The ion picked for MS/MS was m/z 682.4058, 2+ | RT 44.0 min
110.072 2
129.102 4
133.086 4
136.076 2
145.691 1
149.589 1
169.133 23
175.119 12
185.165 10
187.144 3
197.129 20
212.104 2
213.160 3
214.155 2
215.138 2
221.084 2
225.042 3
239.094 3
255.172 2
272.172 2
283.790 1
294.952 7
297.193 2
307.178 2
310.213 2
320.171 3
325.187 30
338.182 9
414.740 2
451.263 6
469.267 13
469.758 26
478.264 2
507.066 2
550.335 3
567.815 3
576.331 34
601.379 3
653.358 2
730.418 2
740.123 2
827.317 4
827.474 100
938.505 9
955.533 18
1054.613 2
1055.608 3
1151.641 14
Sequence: VLPVQPENALKR (0.99)
Precursor mass error: -0.9 ppm | Matched intensity: 77% | Bonds covered: 7 of 11 | Protein's organism: Homo sapiens | Residues the ladder does not order: V1-L2, N8-K11
Identified fragments:
y7 827.47
y10++ 576.33
internal-PVQ 325.19
y8-NH3++ 469.76
internal-PV-CO 169.13
internal-PV 197.13
y8 955.53
y8-H2O++ 469.27
y1 175.12
a2 185.17
y8-NH3 938.51
y9 isotope 1055.61
y10-NH3++ 567.82
y5 601.38
b2 213.16
y6 730.42
y9 1054.61
y8++ 478.26
b3 310.21

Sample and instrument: The material is from Homo sapiens. Peptide fragmentation: HCD.